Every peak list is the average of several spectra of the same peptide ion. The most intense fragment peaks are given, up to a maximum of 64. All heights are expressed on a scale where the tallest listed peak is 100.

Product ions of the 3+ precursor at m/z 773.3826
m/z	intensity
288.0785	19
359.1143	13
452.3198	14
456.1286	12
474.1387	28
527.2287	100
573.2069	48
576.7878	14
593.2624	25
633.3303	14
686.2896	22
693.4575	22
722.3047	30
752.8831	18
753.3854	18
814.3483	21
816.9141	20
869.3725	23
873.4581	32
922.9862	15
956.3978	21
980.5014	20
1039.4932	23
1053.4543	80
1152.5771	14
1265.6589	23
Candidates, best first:
1. DGDADVIQKPLLPSFESAEMR 0.99
Modified residues: none | Chemical formula: C100H160N26O35S | Matched intensity: 97%
Peak identities: 288.0785: b3 | 359.1143: b4 | 452.3198: internal KPLL | 456.1286: b5-H2O | 474.1387: b5 | 527.2287: y9^2 | 573.2069: b6 | 576.7878: b11^2 | 593.2624: y5 | 633.3303: b12^2 | 686.2896: b7 | 722.3047: y6 | 752.8831: y13^2 | 753.3854: y13^2 isotope | 814.3483: b8 | 816.9141: y14^2 | 869.3725: y7 | 873.4581: y15^2 | 922.9862: y16^2 | 956.3978: y8 | 980.5014: y17^2 | 1039.4932: b10 | 1053.4543: y9 | 1152.5771: b11 | 1265.6589: b12

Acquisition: This one is from Zea mays. Fragmentation by CID.